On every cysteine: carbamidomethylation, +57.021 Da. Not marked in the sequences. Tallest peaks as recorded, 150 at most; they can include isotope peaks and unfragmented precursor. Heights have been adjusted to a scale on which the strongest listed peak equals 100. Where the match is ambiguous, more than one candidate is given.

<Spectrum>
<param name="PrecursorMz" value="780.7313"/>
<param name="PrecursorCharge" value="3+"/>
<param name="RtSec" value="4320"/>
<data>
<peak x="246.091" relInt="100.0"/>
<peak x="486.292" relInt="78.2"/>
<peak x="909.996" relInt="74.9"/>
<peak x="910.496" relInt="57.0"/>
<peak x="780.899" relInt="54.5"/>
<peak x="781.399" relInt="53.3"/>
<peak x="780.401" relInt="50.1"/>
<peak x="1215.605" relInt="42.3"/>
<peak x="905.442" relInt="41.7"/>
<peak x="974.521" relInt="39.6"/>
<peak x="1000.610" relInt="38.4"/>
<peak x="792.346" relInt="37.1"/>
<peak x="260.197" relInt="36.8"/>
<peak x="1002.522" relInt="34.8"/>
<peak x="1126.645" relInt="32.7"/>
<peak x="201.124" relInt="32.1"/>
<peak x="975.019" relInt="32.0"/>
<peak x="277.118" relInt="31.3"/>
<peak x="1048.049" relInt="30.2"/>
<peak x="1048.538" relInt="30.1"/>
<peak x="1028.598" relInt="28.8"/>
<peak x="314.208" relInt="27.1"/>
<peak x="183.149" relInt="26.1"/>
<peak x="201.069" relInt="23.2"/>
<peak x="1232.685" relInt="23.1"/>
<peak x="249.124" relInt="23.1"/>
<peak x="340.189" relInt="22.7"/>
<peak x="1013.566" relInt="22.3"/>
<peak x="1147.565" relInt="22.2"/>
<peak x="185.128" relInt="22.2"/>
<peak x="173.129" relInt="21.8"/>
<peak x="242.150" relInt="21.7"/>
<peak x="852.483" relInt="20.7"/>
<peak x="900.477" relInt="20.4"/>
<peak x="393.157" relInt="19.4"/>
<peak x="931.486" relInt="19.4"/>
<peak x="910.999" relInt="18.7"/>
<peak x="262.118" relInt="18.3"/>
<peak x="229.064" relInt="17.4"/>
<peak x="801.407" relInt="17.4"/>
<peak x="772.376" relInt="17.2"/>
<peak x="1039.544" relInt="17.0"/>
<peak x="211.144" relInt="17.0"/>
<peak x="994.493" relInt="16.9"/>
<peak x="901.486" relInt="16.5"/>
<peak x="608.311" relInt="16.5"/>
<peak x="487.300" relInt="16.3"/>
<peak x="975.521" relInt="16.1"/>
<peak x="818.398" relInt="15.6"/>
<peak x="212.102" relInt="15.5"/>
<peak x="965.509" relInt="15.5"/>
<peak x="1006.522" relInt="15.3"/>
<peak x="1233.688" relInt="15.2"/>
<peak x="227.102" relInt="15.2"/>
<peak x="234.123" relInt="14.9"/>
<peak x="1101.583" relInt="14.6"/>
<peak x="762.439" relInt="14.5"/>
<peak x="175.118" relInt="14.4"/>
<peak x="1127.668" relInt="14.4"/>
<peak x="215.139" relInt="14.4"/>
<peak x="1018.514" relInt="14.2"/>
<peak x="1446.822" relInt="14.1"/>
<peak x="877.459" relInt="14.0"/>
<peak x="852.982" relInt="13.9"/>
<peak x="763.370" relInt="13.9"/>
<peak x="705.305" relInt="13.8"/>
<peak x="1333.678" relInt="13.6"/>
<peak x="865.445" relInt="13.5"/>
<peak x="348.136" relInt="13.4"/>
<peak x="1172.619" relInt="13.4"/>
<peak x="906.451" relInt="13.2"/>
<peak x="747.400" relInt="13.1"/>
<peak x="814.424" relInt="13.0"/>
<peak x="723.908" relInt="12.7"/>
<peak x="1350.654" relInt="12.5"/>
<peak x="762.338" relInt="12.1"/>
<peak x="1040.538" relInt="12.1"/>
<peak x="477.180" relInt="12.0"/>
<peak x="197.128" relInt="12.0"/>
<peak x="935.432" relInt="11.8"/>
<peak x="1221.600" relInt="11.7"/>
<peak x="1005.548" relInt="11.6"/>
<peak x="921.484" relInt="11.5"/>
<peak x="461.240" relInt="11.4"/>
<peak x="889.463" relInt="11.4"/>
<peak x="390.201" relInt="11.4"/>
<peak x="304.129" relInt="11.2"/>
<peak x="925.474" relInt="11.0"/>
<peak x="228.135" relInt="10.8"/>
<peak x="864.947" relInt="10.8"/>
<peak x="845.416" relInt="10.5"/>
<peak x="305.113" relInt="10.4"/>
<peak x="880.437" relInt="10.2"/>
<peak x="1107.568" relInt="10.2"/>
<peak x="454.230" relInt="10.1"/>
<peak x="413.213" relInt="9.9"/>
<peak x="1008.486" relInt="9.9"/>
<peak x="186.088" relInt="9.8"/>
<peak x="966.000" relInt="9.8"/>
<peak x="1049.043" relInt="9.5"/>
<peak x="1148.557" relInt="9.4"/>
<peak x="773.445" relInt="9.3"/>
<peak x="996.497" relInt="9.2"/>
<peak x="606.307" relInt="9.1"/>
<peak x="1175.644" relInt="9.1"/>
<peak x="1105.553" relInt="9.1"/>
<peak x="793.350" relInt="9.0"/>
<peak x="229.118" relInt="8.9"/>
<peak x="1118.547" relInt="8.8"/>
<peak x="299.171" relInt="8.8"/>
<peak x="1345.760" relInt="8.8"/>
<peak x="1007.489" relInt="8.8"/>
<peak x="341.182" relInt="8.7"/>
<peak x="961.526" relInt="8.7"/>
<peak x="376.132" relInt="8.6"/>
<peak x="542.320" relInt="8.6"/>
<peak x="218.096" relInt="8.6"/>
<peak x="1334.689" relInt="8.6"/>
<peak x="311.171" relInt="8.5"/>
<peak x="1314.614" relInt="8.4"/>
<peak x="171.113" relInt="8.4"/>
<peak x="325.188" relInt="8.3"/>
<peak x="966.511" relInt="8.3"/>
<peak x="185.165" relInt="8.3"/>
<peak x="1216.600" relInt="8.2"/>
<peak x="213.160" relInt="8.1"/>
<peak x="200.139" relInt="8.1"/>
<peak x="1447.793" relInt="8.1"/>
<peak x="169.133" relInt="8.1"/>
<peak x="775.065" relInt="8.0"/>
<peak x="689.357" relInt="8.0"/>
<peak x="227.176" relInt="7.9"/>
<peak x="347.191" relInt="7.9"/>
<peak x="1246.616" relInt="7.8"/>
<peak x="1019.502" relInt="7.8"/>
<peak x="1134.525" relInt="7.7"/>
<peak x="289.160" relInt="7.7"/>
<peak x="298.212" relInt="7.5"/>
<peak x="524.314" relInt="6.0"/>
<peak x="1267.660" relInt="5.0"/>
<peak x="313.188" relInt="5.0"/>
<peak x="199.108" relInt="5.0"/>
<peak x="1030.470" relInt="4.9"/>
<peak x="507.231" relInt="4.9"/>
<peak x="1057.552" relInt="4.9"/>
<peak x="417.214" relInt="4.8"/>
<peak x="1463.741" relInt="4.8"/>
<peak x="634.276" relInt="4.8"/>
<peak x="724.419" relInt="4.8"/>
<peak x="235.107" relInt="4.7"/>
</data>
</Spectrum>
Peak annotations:
| m/z | ion |
|---|---|
| 218.096 | a2 |
| 228.135 | int. LGG |
| 229.064 | b2-NH3 |
| 246.091 | b2 |
| 260.197 | y2 |
| 314.208 | int. VTL |
| 340.189 | int. IPE |
| 376.132 | b3-NH3 |
| 393.157 | b3 |
| 486.292 | y4 |
| 487.300 | y4 13C |
| 723.908 | y13++ |
| 762.439 | y6 |
| 773.445 | y14++ |
| 775.065 | p-NH3+++ |
| 852.483 | y16++ |
| 852.982 | y16++ 13C |
| 877.459 | y7 |
| 909.996 | y17++ |
| 910.496 | y17++ 13C |
| 910.999 | y17++ 13C2 |
| 965.509 | y18-H2O++ |
| 974.521 | y18++ |
| 975.019 | y18++ 13C |
| 975.521 | y18++ 13C2 |
| 1005.548 | y8 |
| 1039.544 | y19-NH3++ |
| 1048.049 | y19++ |
| 1175.644 | y10 |
| 1232.685 | y11 |
| 1233.688 | y11 13C |
| 1345.760 | y12 |
| 1446.822 | y13 |
| 1463.741 | b14 |
Interpretation: MNFEN(deam)GTVTLGGIKDYIPEIK
Chance of being right: 0.99
PTMs: deamidation on N5
Precursor error: +0.1 ppm
Matched intensity: 33%
Cleavages seen: 14 of 20
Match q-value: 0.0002
Protein's organism: Psylliodes chrysocephalus
Measured neutral mass: 2339.172 Da
Stretches of unproven order: M1-N2, G6-T7, G12-I13, Y16-I17, P18-E19, I20-K21

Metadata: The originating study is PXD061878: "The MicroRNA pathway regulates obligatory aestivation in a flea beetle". The sample was taken from Psylliodes chrysocephalus. Sample conditions: material: whole body, adult females (pool of 4). Proteins were digested with trypsin. Instrument: Q Exactive, HCD.